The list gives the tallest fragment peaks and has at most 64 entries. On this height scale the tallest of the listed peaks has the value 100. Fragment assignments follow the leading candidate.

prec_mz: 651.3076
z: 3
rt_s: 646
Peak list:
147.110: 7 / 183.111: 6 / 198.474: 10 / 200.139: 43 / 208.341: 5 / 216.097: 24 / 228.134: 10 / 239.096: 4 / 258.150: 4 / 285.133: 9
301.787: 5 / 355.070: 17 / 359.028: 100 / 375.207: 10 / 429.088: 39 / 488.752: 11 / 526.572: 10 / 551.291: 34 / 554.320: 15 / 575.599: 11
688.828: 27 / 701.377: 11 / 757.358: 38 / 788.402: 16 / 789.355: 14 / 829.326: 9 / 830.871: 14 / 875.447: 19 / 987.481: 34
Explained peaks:
  147.110 y1
  554.320 y4
  701.377 y5
  788.402 y6
  875.447 y7
  488.752 y8^2
  789.355 y13^2
  526.572 y13^3
  575.599 y14^3
  228.134 b2
  375.207 b3
  757.358 y13-CH4SO^2
  200.139 a2
Best match: NLFHM[Oxidation]STETSSFHNRK
Match confidence: 99%
Lower-ranked matches: none
Mods: oxidation on M5
Elemental formula: C83H126N26O27S
Calculated monoisotopic mass: 1950.9006 Da
Mass error: +0.2 ppm
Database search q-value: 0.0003
Measured neutral mass: 1950.901 Da
Stretches of unproven order: N1-L2, H4-E8, H13-R15

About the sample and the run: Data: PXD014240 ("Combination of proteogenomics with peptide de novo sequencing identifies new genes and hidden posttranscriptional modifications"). The sample under study is from Sordaria macrospora. The sample: strain: R19027 (wild type); genotype: wild type; genome: PRJNA391581; material: mycelium; time: 7 days; medium: BMM liquid medium; method: trypsin digestion, pH 8. Digestion enzyme: trypsin.